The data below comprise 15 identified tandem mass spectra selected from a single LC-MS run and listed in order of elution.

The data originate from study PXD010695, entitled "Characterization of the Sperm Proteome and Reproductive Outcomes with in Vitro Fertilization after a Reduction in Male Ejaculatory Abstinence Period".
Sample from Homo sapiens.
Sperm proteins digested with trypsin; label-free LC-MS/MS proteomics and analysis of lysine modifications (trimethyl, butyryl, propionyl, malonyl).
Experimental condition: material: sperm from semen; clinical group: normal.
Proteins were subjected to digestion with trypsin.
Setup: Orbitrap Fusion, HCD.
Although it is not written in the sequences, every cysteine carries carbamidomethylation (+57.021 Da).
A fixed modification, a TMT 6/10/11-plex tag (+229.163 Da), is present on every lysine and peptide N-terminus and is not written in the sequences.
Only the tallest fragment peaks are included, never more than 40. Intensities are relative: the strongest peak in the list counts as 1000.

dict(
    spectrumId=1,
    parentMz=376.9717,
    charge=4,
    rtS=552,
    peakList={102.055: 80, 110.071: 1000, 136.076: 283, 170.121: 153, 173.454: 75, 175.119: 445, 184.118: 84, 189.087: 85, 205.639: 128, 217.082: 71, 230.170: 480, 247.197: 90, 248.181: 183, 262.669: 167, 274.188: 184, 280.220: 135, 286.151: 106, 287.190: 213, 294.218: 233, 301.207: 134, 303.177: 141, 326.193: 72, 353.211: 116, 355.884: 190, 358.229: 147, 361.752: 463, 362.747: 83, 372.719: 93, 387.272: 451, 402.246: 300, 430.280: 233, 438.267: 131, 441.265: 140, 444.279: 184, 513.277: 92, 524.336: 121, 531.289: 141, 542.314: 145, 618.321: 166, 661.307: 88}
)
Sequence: KYHSEVQR - 99%
Fragment annotation:
102.06,immonium E
110.07,immonium H
136.08,immonium Y
175.12,y1
189.09,int. SE-CO
217.08,int. SE
230.17,intact tag
286.15,y2-NH3
294.22,b1^2
303.18,y2
372.72,p-NH3^4
402.25,y3
444.28,b3^2
513.28,y4-H2O
531.29,y4
618.32,y5

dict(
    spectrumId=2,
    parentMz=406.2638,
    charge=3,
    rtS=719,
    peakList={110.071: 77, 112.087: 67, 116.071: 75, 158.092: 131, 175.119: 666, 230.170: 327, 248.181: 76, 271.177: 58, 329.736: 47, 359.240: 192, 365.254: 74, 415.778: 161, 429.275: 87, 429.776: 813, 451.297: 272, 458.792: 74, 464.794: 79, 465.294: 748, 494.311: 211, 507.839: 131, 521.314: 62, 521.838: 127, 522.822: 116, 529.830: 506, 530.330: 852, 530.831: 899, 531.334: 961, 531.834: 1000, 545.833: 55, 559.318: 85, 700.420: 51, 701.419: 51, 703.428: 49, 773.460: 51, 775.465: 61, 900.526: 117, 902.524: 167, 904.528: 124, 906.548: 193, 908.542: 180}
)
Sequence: AKAEAIR - 99%
Fragment annotation:
112.09,immonium R-NH3
158.09,y1-NH3
175.12,y1
230.17,intact tag
271.18,y2-NH3
329.74,b2^2
359.24,y3
365.25,b3^2
429.78,b4^2
458.79,y6^2
465.29,b5^2
521.84,b6^2
559.32,y5

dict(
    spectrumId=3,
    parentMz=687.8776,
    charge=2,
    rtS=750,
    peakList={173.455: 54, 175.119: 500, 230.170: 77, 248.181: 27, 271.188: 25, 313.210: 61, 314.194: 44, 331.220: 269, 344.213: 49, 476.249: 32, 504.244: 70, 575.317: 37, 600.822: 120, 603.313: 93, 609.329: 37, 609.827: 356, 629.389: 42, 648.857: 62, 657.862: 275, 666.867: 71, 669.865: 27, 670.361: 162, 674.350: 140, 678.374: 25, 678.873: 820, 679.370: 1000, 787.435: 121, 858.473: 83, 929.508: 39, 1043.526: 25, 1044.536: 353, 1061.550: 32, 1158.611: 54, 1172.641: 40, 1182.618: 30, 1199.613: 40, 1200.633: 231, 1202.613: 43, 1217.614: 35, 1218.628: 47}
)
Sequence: NCVAIAADRR - 99%
Fragment annotation:
175.12,y1
230.17,intact tag
313.21,y2-H2O
314.19,y2-NH3
331.22,y2
344.21,b1
476.25,a2
504.24,b2
575.32,a3
600.82,b9^2
603.31,b3
674.35,b4
678.87,p-H2O^2
679.37,p-NH3^2
787.44,b5
858.47,b6
929.51,b7
1044.54,b8
1172.64,a9
1182.62,b9-H2O
1200.63,b9

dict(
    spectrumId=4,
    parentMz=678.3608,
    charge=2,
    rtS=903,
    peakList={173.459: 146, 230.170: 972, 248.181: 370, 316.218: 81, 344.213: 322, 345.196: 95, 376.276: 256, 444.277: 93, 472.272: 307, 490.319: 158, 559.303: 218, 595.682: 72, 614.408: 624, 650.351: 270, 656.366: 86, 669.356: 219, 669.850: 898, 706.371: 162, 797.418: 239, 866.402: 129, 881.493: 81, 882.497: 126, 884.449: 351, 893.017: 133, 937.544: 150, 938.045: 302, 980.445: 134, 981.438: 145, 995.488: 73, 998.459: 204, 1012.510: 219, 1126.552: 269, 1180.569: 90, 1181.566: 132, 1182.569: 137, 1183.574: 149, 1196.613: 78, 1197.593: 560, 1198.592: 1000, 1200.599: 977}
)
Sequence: NQSFCNK - 99%
Fragment annotation:
230.17,intact tag
316.22,a1
344.21,b1
376.28,y1
444.28,a2
472.27,b2
490.32,y2
559.30,b3
650.35,y3
669.36,p-H2O^2
669.85,p-NH3^2
706.37,b4
797.42,y4
866.40,b5
884.45,y5
980.45,b6
995.49,y6-NH3
1012.51,y6

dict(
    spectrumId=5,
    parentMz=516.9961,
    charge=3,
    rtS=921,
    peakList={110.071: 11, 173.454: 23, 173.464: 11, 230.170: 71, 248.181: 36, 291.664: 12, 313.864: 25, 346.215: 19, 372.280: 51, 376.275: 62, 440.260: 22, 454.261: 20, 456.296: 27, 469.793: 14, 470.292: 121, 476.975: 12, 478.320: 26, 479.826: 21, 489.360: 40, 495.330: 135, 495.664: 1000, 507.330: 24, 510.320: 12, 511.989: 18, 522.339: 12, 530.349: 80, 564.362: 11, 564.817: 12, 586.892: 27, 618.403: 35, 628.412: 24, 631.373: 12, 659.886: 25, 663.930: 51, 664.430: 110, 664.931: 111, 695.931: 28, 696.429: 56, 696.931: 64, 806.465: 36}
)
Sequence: M[Oxidation]ITAKPGK - 90%
Fragment annotation:
230.17,intact tag
376.28,y1
479.83,y5^2
495.66,p-CH4SO^3
510.32,b5^2
530.35,y3
586.89,y7^2

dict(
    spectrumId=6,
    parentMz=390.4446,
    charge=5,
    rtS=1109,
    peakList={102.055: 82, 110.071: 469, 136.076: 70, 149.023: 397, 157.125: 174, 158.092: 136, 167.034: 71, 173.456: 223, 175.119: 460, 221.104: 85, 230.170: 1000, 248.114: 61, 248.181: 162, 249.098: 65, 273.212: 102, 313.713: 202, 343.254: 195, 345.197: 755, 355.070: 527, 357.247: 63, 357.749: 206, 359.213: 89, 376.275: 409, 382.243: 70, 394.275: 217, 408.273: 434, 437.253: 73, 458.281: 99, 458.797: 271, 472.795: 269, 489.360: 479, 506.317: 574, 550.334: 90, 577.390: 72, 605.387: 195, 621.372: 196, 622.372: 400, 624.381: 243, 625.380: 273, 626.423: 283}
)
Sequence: DLKEIQHHLK - 99%
Fragment annotation:
102.06,immonium E
110.07,immonium H
230.17,intact tag
313.71,y3^2
345.20,b1
376.28,y1
382.24,y4^2
408.27,b3^2
458.28,b2
472.80,b4^2
489.36,y2
626.42,y3

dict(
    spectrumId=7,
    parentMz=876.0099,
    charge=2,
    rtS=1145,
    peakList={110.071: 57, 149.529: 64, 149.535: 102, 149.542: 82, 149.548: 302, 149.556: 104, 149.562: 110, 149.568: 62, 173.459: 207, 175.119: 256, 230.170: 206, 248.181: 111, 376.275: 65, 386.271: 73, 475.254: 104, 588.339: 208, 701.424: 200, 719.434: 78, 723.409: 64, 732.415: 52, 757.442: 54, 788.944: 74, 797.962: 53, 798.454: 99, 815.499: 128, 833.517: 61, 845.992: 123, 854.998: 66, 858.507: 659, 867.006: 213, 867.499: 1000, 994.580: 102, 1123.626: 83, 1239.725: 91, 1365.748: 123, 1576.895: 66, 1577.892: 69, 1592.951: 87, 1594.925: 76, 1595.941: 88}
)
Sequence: RLEELQLQHSLR - 99%
Fragment annotation:
110.07,immonium H
175.12,y1
230.17,intact tag
386.27,b1
723.41,b10-H2O^2
732.42,b10^2
757.44,b4
867.01,p-H2O^2
867.50,p-NH3^2
994.58,y8
1123.63,y9
1239.73,b8
1365.75,y11
1576.90,b11
1577.89,b11 M+1

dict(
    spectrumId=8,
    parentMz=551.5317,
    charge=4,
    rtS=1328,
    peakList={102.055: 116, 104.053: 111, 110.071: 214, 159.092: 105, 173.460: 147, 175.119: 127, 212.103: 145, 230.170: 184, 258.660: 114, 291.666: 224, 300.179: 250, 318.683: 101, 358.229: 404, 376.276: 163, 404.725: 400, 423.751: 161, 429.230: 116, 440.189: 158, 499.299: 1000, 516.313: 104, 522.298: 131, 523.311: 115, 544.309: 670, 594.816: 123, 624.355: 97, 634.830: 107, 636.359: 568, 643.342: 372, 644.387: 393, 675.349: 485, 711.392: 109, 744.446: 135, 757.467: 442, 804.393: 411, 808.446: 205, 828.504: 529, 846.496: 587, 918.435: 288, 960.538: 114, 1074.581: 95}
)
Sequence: QWMENPNNNPIHPNLR - 99%
Fragment annotation:
102.06,immonium E
104.05,immonium M
110.07,immonium H
159.09,immonium W
175.12,y1
212.10,int. NP
230.17,intact tag
318.68,y5^2
358.23,b1
423.75,y7^2
429.23,y11^3
440.19,int. NPNN
499.30,y4
516.31,a2
544.31,b2
594.82,y10^2
634.83,y11-NH3^2
636.36,y5
643.34,y11^2
675.35,b3
804.39,b4
846.50,y7
918.44,b5
960.54,y8
1074.58,y9

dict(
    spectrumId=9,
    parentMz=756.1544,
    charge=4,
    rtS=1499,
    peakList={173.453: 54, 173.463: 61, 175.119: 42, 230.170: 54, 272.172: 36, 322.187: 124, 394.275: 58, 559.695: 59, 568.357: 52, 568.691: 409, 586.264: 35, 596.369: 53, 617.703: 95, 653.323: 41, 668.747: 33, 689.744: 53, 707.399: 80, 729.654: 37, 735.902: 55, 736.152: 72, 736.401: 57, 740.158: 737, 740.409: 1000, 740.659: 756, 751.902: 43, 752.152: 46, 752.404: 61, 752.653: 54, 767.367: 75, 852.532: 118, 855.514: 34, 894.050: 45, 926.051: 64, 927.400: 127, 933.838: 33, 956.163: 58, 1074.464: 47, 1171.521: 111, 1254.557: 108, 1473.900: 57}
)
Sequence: SLKPLARPPGLDM[Oxidation]PFCNTTEFR - 90%
Fragment annotation:
175.12,y1
230.17,intact tag
322.19,y2
394.28,b3^2
568.69,b12^3
586.26,y9^2
617.70,b13^3
653.32,y5
740.16,p-CH4SO^4
740.41,p-CH4SO^4 M+1
740.66,p-CH4SO^4 M+2
751.90,p-NH3^4
752.15,p-NH3^4 M+1
752.40,p-NH3^4 M+2
752.65,p-NH3^4 M+3
767.37,y6
852.53,b12^2
926.05,b13^2
927.40,y7
1074.46,y8
1171.52,y9
1254.56,y10-CH4SO

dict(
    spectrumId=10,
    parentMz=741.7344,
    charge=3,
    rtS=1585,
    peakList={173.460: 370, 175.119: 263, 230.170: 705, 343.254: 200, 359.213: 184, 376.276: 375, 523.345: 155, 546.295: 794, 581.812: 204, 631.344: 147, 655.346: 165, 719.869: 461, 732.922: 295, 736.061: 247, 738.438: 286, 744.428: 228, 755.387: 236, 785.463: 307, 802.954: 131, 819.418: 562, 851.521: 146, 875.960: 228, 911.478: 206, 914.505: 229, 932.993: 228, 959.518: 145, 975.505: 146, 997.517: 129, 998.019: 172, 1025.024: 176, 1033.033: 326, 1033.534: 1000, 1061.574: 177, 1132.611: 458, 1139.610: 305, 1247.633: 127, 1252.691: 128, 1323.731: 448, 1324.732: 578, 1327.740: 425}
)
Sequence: EMEKDAFEAQLAQVR - 99%
Fragment annotation:
175.12,y1
230.17,intact tag
359.21,b1
546.30,b5^2
581.81,b6^2
655.35,b7^2
719.87,b8^2
736.06,p-NH3^3
755.39,b9^2
785.46,y7
802.95,y12^2
819.42,b10^2
875.96,b11^2
911.48,b12^2
914.51,y8
932.99,y14^2
975.51,b13^2
1061.57,y9
1132.61,y10
1247.63,y11

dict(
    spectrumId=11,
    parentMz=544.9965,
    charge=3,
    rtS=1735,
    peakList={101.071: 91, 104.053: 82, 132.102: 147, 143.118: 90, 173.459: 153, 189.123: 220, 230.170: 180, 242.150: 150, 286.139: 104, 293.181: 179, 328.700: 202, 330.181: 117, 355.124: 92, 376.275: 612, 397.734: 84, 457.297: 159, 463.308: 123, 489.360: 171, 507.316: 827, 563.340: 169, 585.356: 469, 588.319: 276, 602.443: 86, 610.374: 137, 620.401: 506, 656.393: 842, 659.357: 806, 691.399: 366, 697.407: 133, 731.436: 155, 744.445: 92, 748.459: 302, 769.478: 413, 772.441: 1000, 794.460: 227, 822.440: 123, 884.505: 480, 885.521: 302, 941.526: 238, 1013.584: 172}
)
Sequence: TQEAIIQIMK - 99%
Fragment annotation:
101.07,immonium Q
104.05,immonium M
230.17,intact tag
242.15,int. IQ
376.28,y1
507.32,y2
588.32,b3
620.40,y3
659.36,b4
731.44,y4-NH3
744.45,a5
748.46,y4
772.44,b5
885.52,b6
1013.58,b7

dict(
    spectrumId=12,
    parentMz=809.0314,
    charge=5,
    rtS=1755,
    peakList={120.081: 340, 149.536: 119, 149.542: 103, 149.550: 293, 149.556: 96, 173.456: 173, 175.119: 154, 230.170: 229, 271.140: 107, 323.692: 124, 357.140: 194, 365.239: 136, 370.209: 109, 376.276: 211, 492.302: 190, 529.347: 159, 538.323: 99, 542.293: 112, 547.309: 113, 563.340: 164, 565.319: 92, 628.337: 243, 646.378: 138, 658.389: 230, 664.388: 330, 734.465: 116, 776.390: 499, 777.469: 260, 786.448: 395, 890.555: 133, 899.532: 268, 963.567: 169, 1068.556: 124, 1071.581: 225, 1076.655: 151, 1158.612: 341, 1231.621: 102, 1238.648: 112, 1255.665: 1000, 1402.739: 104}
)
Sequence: VYATILNAGTNTDGFKEQGVTFPSGDIQEQLIR - 90%
Fragment annotation:
120.08,immonium F
175.12,y1
230.17,intact tag
357.14,int. PSGD
492.30,b2
529.35,y4
563.34,b3
628.34,y11^2
646.38,b4-H2O
658.39,y5
664.39,b4
777.47,b5
786.45,y6
890.56,b6
899.53,y7
1071.58,y9
1158.61,y10
1238.65,y11-NH3
1255.67,y11
1402.74,y12

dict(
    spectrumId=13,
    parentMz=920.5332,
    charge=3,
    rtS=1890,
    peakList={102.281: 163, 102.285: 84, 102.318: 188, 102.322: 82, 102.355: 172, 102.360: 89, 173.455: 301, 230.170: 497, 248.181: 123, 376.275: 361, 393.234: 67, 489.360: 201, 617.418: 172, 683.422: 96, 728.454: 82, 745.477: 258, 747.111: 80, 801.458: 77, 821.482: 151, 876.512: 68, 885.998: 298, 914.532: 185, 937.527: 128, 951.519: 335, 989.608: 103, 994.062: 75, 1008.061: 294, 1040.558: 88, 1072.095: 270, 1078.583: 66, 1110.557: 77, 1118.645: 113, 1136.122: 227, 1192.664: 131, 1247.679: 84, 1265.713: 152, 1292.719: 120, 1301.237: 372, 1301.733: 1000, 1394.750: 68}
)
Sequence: YEKEKFEEMIQQIK - 99%
Fragment annotation:
230.17,intact tag
376.28,y1
393.23,b1
489.36,y2
617.42,y3
683.42,b5^2
728.45,y4-NH3
745.48,y4
821.48,b7^2
876.51,y10^2
886.00,b8^2
914.53,p-H2O^3
951.52,b9^2
989.61,y6
1008.06,b10^2
1072.10,b11^2
1118.65,y7
1136.12,b12^2
1192.66,b13^2
1247.68,y8
1394.75,y9

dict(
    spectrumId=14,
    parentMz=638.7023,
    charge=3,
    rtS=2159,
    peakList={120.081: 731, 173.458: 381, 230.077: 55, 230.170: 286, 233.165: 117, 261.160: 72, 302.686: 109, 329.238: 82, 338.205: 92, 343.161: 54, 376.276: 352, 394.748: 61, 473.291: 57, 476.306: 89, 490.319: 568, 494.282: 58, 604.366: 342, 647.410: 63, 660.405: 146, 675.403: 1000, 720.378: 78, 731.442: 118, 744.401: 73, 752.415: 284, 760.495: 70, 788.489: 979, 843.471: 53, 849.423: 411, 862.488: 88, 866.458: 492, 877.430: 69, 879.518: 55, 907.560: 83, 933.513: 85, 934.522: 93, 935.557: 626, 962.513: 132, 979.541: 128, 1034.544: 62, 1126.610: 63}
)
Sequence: VFQALFLNDFNK - 99%
Fragment annotation:
120.08,immonium F
230.08,int. ND
230.17,intact tag
233.17,int. LF-CO
261.16,int. LF
329.24,b1
343.16,int. LND
376.28,y1
473.29,y2-NH3
476.31,b2
490.32,y2
604.37,b3
647.41,a4
675.40,b4
752.42,y4
760.50,a5
788.49,b5
849.42,y5-NH3
866.46,y5
907.56,a6
935.56,b6
962.51,y6-NH3
979.54,y6
1126.61,y7

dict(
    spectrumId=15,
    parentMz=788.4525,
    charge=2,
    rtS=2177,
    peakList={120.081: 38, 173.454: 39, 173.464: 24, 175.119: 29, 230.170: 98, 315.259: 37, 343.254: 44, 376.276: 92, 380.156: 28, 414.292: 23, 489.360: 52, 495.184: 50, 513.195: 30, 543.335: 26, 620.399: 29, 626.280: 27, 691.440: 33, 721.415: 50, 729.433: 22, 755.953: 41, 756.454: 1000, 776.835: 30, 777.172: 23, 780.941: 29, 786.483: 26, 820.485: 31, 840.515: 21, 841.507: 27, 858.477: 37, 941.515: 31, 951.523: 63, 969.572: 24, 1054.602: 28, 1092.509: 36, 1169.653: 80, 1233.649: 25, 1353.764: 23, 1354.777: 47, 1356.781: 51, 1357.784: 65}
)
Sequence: IAESVEM[Oxidation]LILGR - 90%
Fragment annotation:
175.12,y1
230.17,intact tag
315.26,a1
343.25,b1
414.29,b2
543.34,b3
729.43,b5
756.45,p-CH4SO^2
858.48,b6
941.52,b7-CH4SO
969.57,y9-CH4SO
1054.60,b8-CH4SO
1169.65,y11-CH4SO
1233.65,y11